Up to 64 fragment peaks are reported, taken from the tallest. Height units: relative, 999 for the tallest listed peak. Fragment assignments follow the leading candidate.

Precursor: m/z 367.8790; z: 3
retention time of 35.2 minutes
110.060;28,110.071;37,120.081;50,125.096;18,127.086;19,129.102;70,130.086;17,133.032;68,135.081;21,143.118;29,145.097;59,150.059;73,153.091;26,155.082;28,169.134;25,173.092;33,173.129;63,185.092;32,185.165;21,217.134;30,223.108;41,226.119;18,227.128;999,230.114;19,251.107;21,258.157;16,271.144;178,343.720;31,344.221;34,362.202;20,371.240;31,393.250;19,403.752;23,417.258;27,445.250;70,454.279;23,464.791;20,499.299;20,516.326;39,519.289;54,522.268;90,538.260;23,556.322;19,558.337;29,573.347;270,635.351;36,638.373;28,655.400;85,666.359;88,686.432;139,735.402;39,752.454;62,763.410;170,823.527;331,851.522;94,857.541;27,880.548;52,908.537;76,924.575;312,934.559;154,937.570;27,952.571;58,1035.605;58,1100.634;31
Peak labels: y1 at 150.059, y2 at 251.107, b2 at 258.157, b3 at 371.240, b4 at 499.299, b5 at 655.400, b6 at 752.454, b7 at 851.522, b8 at 952.571, b5-NH3 at 638.373, b7-H2O^2 at 417.258, b8-H2O at 934.559, a7 at 823.527, a8 at 924.575, precursor-NH3^3 at 362.202
Proposed peptide: RTIQRPVTM (high)
Modified residues: none
Elemental formula: C46H84N16O13S
Precursor error: +2.5 ppm
Matched intensity: 28%
Bonds covered: 7 of 8
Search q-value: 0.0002
Source protein: Helicase-like transcription factor (HLTF, Q14527)
Protein positions: 616-624
Taxon: Homo sapiens
Neutral mass: 1100.615 Da

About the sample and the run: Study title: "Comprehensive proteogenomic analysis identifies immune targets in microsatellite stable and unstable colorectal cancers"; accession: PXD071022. Source organism: Homo sapiens. Experimental condition: material: primary tumor tissue (colon); clinical group: gastrointestinal stromal tumor; extract: HLA class I peptides (W6/32 immunoprecipitation). Data were acquired on peptides that had not been treated with a protease. The measurements were made on Orbitrap Ascend.